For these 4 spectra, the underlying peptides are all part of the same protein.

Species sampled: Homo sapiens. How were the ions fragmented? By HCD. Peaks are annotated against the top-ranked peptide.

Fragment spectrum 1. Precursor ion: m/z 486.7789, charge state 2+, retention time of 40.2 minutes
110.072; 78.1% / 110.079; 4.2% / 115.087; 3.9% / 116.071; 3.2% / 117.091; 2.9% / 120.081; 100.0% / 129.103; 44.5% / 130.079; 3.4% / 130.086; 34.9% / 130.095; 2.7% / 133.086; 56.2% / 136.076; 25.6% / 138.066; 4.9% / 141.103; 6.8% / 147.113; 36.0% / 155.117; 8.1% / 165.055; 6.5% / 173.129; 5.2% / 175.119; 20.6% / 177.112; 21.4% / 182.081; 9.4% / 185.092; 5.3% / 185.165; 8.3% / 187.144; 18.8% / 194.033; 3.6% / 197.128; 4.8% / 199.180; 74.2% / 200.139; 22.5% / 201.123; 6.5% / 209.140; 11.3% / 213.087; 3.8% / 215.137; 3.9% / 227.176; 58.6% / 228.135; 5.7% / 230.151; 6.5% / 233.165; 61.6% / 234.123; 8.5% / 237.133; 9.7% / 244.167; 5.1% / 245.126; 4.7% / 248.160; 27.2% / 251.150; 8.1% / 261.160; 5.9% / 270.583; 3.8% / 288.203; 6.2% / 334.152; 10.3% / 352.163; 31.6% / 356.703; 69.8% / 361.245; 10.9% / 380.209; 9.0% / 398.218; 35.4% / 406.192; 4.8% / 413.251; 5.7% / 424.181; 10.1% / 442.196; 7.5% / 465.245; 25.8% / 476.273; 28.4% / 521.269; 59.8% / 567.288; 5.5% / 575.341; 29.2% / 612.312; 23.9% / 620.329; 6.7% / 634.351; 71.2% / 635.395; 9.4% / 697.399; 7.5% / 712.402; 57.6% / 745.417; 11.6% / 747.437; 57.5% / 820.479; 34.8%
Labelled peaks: 147.113 = y1, 248.160 = y2, 361.245 = y3, 476.273 = y4, 575.341 = y5, 712.402 = y6, 356.703 = y6 2+, 261.160 = b2, 398.218 = b3, 612.312 = b5, 129.103 = y1-H2O, 130.086 = y1-NH3, 230.151 = y2-H2O, 380.209 = b3-H2O, 233.165 = a2, 187.144 = int. IT-CO, 197.128 = int. IT-H2O, 209.140 = int. HV-CO, 215.137 = int. IT, 237.133 = int. HV, 251.150 = int. LH, 352.163 = int. HVD, 465.245 = int. LHVD, 110.072 = immonium H, 120.081 = immonium F
ID: FLHVDITK, 0.99

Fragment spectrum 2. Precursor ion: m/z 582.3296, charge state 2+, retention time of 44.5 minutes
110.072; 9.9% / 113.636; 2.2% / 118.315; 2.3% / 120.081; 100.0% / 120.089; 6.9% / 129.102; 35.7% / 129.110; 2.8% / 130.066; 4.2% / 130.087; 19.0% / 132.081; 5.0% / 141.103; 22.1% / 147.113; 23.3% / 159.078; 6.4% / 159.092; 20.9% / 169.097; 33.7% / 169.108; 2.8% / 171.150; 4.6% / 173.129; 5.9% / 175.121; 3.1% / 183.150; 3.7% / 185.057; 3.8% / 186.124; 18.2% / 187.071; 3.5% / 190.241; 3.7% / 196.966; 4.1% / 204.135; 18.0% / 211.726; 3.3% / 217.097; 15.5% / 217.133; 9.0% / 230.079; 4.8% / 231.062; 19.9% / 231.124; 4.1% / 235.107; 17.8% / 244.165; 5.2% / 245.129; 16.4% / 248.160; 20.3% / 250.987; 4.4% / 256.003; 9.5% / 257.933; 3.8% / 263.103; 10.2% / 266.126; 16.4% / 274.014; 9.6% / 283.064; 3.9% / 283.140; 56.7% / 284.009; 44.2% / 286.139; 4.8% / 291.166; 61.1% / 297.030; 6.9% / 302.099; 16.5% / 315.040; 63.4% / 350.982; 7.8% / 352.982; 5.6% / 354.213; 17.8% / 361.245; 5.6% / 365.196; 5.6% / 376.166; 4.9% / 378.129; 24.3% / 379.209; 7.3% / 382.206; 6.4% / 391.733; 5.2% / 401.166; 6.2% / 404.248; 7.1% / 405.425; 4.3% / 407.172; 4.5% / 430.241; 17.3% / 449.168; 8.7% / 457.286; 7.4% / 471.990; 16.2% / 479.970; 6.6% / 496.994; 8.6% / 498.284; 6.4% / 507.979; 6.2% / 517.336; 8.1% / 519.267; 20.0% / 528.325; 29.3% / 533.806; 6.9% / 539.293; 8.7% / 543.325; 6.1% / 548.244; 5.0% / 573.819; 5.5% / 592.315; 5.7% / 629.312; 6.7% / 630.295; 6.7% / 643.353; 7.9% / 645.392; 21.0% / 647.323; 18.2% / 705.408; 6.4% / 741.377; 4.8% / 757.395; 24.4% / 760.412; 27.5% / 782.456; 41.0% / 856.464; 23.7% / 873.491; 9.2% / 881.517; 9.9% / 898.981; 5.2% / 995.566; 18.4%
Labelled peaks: 147.113 = y1, 204.135 = y2, 291.166 = y3, 404.248 = y4, 517.336 = y5, 645.392 = y6, 782.456 = y7, 391.733 = y7 2+, 881.517 = y8, 995.566 = y9, 498.284 = y9 2+, 533.806 = y10 2+, 169.097 = b2, 283.140 = b3, 382.206 = b4, 519.267 = b5, 647.323 = b6, 760.412 = b7, 873.491 = b8, 129.102 = y1-H2O, 130.087 = y1-NH3, 186.124 = y2-H2O, 629.312 = b6-H2O, 630.295 = b6-NH3, 856.464 = b8-NH3, 141.103 = a2, 354.213 = a4, 573.819 = parent-NH3 2+, 365.196 = int. VHQ, 379.209 = int. HQL, 110.072 = immonium H
ID: PANVHQLISGK, 0.99

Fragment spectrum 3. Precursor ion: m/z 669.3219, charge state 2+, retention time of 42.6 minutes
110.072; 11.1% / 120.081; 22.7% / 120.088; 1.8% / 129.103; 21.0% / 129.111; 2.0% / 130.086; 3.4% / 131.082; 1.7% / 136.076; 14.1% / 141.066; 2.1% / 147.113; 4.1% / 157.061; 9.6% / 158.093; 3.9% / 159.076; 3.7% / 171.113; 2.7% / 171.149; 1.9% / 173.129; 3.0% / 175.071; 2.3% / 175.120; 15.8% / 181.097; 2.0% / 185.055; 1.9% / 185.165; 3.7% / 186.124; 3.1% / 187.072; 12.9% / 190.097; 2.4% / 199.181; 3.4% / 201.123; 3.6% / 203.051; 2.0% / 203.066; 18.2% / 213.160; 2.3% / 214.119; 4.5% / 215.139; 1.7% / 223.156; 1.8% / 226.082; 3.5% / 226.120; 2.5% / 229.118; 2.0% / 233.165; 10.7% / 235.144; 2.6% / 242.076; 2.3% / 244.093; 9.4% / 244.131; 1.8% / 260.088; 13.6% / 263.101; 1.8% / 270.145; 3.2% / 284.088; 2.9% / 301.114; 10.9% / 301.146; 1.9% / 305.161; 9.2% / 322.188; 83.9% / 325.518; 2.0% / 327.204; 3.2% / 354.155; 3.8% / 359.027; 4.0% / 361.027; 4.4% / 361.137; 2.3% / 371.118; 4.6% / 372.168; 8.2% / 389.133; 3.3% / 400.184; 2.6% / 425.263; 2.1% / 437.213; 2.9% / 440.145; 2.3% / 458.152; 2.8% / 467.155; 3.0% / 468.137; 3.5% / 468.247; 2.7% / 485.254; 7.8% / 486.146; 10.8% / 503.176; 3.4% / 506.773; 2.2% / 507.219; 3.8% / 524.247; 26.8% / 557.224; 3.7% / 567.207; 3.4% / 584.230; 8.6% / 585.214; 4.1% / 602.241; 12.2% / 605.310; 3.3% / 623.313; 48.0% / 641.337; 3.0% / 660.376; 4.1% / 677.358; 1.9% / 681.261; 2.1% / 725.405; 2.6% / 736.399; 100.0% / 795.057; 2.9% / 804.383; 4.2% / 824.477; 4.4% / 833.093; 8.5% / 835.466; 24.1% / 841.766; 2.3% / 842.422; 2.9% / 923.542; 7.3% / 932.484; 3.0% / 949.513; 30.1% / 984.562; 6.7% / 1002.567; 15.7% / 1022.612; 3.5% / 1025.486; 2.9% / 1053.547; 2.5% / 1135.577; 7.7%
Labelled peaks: 175.120 = y1, 322.188 = y2, 437.213 = y3, 524.247 = y4, 623.313 = y5, 736.399 = y6, 835.466 = y7, 949.513 = y8, 1135.577 = y10, 203.066 = b2, 260.088 = b3, 389.133 = b4, 503.176 = b5, 602.241 = b6, 158.093 = y1-NH3, 305.161 = y2-NH3, 507.219 = y4-NH3, 605.310 = y5-H2O, 932.484 = y8-NH3, 185.055 = b2-H2O, 242.076 = b3-H2O, 371.118 = b4-H2O, 486.146 = b5-NH3, 584.230 = b6-H2O, 585.214 = b6-NH3, 175.071 = a2, 361.137 = a4, 159.076 = int. GE-CO, 185.165 = int. VL-CO, 186.124 = int. NV-CO, 187.072 = int. GE, 213.160 = int. VL, 214.119 = int. NV, 226.082 = int. EN-H2O, 244.093 = int. EN, 263.101 = int. DF, 301.114 = int. GEN, 327.204 = int. NVL, 400.184 = int. GENV, 120.081 = immonium F
ID: SDGENVLVSDFR, 0.99

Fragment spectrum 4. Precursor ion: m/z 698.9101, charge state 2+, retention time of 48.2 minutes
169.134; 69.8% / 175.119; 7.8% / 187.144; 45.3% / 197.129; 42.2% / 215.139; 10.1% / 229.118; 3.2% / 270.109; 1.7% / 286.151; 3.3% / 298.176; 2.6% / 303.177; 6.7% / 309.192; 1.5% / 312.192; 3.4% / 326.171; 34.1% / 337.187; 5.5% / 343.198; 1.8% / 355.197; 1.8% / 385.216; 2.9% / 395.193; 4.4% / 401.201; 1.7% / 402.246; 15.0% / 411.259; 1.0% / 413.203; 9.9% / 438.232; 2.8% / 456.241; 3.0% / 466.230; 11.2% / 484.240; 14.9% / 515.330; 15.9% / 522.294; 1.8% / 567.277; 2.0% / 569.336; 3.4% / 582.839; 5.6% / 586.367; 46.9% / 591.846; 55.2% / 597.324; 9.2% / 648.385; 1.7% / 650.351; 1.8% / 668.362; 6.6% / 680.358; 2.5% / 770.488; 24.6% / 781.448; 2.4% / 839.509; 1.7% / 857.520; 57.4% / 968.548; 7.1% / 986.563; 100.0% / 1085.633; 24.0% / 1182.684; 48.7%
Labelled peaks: 175.119 = y1, 303.177 = y2, 402.246 = y3, 515.330 = y4, 586.367 = y5, 770.488 = y7, 857.520 = y8, 986.563 = y9, 1085.633 = y10, 1182.684 = y11, 591.846 = y11 2+, 648.385 = y12 2+, 215.139 = b2, 312.192 = b3, 411.259 = b4, 286.151 = y2-NH3, 385.216 = y3-NH3, 569.336 = y5-NH3, 839.509 = y8-H2O, 968.548 = y9-H2O, 582.839 = y11-H2O 2+, 197.129 = b2-H2O, 522.294 = b5-H2O, 680.358 = b7-H2O, 187.144 = a2, 229.118 = int. VE, 326.171 = int. PVE, 343.198 = int. SAIA, 401.201 = int. ESAI, 413.203 = int. PVES, 484.240 = int. PVESA, 597.324 = int. PVESAI
ID: TLPVESAIAIVQR, 0.99

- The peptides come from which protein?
  1-acylglycerol-3-phosphate O-acyltransferase PNPLA3 (PNPLA3, Q9NST1).

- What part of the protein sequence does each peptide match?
  PANVHQLISGK (103-113), SDGENVLVSDFR (122-133), FLHVDITK (202-209), TLPVESAIAIVQR (359-371).

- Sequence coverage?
  Coverage = 44/481 residues = 9%.